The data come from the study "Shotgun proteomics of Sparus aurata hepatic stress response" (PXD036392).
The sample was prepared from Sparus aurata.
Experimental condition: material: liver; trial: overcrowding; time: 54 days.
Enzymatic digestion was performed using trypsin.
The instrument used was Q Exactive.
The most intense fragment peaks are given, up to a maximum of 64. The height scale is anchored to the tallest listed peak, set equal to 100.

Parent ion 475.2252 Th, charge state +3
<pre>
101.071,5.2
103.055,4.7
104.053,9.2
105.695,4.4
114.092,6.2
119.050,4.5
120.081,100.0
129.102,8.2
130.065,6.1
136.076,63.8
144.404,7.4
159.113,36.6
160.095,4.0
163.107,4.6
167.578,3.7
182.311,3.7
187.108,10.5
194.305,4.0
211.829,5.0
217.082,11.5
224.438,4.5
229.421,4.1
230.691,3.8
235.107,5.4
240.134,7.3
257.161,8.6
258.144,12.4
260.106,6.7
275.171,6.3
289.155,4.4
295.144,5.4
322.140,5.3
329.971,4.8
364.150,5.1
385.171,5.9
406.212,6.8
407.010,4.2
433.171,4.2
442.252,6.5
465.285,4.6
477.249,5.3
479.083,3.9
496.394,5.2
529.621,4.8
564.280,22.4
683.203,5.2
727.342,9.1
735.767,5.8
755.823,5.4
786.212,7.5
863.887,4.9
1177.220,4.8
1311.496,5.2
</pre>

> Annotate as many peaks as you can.
275.171 y2, 406.212 y3, 477.249 y4, 564.280 y5, 727.342 y6, 187.108 b2, 129.102 y1-H2O, 257.161 y2-H2O, 258.144 y2-NH3, 385.171 b4-H2O, 159.113 a2, 217.082 internal TD, 260.106 internal MQ, 295.144 internal FF, 322.140 internal YSA, 364.150 internal TDF, 101.071 Q immonium, 104.053 M immonium, 120.081 F immonium, 136.076 Y immonium

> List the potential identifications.
SVTDFFYSAMQK
Certainty: 0.99

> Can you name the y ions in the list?
y2, y3, y4, y5 and y6.

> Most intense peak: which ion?
The signal at m/z 120.081 corresponds to F immonium, namely the immonium ion of phenylalanine.